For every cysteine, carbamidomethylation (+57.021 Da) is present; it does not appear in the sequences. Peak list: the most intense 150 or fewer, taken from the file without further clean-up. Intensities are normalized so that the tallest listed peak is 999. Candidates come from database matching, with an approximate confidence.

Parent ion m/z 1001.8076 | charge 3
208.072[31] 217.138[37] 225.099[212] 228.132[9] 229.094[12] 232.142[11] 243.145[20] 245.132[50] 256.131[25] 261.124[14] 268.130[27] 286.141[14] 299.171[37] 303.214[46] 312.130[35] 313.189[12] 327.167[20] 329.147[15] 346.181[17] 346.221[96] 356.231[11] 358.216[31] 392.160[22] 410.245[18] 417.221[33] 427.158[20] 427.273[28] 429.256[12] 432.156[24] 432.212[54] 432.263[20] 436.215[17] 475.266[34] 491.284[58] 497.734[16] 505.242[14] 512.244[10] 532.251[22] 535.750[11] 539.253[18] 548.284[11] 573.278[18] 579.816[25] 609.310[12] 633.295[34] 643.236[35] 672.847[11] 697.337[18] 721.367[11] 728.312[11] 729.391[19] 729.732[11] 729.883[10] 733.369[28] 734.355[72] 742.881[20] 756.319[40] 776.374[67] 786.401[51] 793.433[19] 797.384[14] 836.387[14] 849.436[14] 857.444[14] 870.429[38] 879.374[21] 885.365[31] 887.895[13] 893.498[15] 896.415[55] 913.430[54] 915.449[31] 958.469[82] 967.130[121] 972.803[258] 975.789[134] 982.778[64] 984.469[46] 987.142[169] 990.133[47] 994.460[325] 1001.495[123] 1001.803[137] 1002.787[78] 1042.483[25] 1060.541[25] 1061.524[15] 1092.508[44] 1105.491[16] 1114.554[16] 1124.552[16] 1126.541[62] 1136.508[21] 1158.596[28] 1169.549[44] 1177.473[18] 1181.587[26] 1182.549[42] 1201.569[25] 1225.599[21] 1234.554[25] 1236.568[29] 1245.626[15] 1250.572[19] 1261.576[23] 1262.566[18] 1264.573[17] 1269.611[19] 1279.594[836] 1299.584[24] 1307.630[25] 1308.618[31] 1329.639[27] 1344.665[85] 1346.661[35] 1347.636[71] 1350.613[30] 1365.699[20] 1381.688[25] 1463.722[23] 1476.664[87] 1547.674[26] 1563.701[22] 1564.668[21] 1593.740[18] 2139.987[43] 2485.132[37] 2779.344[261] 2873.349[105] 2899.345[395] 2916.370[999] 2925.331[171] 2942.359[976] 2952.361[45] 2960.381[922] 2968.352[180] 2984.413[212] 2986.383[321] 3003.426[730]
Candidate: SHSDSELEEYLQQLGEHQTTSIGSSLK (0.90)
Calculated mass: 3002.4105 Da
Matched intensity: 31%
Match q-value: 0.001
Protein match: 3'(2'),5'-bisphosphate nucleotidase CysQ (cysQ, A0A427KQH5)
Species: Enterobacter cloacae
Neutral mass: 3002.401 Da
Assignments:
- y5, 491.284
- y9, 893.498
- y11 +HQ, 1158.596
- y11^2+, 579.816
- y13 +GE, 1344.665
- y13^2+, 672.847
- y14^2+ +L, 729.391
- y16^2+ +QQ, 857.444
- y20^2+, 1124.552
- y22^2+ +EL, 1245.626
- y24^2+ +DS, 1346.661
- y25 +S, 2779.344
- y26 +H, 2916.370
- y26^3+, 972.803
- b2 +SH, 225.099
- b3 +S, 312.130
- b4 +D, 427.158
- b6 +SE, 643.236
- b7 +L, 756.319
- b8 +E, 885.365
- b10 +EY, 1177.473
- y26-NH3, 2899.345
- precursor, 3003.426
- int QLG, 299.171

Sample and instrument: The sample originates from Enterobacter cloacae. The digestion used trypsin. Spectrometer: Q Exactive Plus. The peak lists were processed by MaxQuant, which moves fragments of known charge to their 1+ m/z.